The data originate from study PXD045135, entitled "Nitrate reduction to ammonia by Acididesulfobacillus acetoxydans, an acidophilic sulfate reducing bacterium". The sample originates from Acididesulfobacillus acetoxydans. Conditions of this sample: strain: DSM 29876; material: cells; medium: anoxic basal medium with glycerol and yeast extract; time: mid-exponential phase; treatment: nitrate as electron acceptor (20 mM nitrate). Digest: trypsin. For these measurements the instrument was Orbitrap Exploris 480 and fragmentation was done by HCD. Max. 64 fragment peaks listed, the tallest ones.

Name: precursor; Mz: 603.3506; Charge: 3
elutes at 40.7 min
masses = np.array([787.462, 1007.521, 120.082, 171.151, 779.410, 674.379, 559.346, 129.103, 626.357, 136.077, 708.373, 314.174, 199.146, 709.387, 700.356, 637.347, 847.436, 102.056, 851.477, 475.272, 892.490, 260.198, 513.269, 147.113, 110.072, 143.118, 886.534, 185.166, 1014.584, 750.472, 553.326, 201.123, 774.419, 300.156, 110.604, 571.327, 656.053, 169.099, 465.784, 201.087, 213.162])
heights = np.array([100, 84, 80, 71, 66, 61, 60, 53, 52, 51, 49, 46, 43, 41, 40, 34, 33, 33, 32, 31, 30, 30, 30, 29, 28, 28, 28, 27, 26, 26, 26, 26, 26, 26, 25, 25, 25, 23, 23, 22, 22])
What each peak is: imm E at 102.056 | y1-H2O at 129.103 | y1 at 147.113 | y2 at 260.198 | DIA internal at 300.156 | b5 at 513.269 | y5 at 559.346 | b6 at 626.357 | y6 at 674.379 | y7 at 787.462 | b9 at 851.477 | y8 at 886.534 | y10 at 1014.584
Putative peptide: AAQELLPAGAVLDIADLK - 0.99
PTMs: none; Intensity explained: 35%; Cleavages seen: 10 of 17; Precursor neutral mass: 1807.030 Da; Stretches of unproven order: A1-L5, P7-A8, I14-D16
Probable second peptide in the scan: VVDLAAYVAER (2+, m/z 603.33): b2 at 199.146 | b3 at 314.174 | y6 at 708.373 | y7 at 779.410 | y8 at 892.490 | y9 at 1007.521